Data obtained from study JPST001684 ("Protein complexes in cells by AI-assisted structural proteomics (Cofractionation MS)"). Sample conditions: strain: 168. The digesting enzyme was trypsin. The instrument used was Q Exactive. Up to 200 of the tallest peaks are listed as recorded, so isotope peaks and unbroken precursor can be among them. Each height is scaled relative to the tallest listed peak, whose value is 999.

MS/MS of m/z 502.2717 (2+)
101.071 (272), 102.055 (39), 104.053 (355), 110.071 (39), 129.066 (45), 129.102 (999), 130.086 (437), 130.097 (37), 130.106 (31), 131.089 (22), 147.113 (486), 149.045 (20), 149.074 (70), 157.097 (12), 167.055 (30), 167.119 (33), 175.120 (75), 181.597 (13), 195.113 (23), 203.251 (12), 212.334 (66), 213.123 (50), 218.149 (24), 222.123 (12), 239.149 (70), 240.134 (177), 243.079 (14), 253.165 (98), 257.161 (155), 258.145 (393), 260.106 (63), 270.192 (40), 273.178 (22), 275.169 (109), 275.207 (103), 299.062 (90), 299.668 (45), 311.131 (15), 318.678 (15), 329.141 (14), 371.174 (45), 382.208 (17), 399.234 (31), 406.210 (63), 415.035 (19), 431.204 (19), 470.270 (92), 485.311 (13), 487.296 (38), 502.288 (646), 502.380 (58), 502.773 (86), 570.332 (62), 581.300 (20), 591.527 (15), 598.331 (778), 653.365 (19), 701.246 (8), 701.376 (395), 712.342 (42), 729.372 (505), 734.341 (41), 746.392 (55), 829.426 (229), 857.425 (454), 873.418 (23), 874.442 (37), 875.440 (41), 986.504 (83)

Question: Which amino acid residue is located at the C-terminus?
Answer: Lysine [K].

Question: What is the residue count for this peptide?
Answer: 8 residues in total.

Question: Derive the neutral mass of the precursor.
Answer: Result 1002.529 Da; calc: (m/z − 1.00728) × 2.

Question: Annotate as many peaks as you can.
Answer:
101.071: immonium Q
102.055: immonium E
104.053: immonium M
129.102: y1-H2O
130.086: y1-NH3
130.106: y1-H2O isotope
131.089: y1-NH3 isotope
147.113: y1
253.165: b2-NH3
257.161: y2-H2O
258.145: y2-NH3
260.106: int QM
270.192: b2
275.169: y2
299.668: b5++
382.208: b3-NH3
399.234: b3
406.210: y3
470.270: b4
570.332: a5
581.300: b5-NH3
598.331: b5
701.376: a6
712.342: b6-NH3
729.372: b6
734.341: y6
829.426: a7
857.425: b7
873.418: y7-NH3

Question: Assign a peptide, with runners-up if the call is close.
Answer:
  IREAQMQK (confidence 0.99)